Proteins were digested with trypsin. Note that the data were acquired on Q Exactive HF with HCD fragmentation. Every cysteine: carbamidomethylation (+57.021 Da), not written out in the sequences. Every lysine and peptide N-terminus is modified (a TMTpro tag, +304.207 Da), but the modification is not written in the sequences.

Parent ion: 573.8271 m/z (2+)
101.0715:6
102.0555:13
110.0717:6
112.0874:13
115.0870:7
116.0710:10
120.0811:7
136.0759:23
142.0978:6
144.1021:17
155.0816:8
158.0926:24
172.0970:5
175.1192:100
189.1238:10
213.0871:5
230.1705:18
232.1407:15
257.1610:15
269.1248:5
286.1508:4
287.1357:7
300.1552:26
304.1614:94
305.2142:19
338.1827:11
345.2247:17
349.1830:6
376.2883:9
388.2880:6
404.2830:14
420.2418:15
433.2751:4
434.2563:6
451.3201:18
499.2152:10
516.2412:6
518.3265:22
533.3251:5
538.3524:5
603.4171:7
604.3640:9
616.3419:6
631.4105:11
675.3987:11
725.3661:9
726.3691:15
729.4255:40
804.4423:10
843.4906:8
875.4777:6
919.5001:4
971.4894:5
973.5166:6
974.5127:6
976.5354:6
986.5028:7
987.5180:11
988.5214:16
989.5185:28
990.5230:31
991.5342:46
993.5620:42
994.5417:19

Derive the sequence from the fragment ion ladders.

Charge 2+ and m/z 573.8271 put the neutral mass of the precursor at 1145.640 Da.

y series, C-terminal end first, starting from the mass of water plus a proton (19.018):
y1 175.1192: +156.1014 = R
y2 304.1614: +129.0422 = E
y4 516.2412: +212.0798 = maybe D + P; order not shown
Interval from the last y ion to the full peptide (MH+): 630.41 = an unassigned stretch

Start at 1.007 (a proton) and follow the b series from the N-terminus:
b1 404.2830: +403.2757 = V with the terminal +304.21
b2 518.3265: +114.0435 = N
b3 631.4105: +113.0840 = L/I
b5 843.4906: +212.0801 = maybe D + P; order not shown
Going from the last b ion to the whole peptide (MH+ minus water): 285.15 = maybe E + R, or V + W; order not shown

Partial sequence: VNL<gap 212.0801>ER. Any L could be I.

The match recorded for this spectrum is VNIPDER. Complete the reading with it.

PD accounts for the 212.0801 gap (calc. 212.080).
Peptide mass: 1145.637 Da (calculated).

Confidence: 0.95
Peak identities:
- 102.0555: immonium E
- 112.0874: immonium R-NH3
- 158.0926: y1-NH3
- 175.1192: y1
- 286.1508: y2-H2O
- 287.1357: y2-NH3
- 304.1614: y2
- 305.2142: cleaved tag
- 376.2883: a1
- 404.2830: b1
- 499.2152: y4-NH3
- 516.2412: y4
- 518.3265: b2
- 603.4171: a3
- 631.4105: b3
- 843.4906: b5